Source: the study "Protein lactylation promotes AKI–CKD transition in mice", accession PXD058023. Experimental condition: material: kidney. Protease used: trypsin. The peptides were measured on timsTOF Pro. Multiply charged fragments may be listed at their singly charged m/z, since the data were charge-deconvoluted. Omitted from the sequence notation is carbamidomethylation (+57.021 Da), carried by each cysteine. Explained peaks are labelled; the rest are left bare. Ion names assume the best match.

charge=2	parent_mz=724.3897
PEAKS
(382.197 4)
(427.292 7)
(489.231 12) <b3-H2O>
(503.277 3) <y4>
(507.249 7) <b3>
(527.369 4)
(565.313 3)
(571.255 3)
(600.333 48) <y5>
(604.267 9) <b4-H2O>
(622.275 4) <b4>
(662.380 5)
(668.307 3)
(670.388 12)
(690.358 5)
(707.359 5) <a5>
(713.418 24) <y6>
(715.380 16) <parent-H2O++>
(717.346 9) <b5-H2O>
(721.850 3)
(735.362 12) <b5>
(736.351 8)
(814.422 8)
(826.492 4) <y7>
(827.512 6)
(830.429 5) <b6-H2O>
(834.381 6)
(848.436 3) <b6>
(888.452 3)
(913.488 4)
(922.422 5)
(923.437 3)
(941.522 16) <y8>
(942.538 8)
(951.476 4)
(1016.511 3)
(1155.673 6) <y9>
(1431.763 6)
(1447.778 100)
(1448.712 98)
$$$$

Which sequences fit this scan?
  EYK[hydroxyisobutyryl]DIIPNIEK 90%

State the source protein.
Small ribosomal subunit protein uS15m (Mrps15, Q9DC71), residues 75 to 85.

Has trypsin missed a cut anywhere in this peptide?
No site was missed.

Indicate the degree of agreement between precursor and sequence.
We calculate m/z 724.3876, so the error is +2.9 ppm.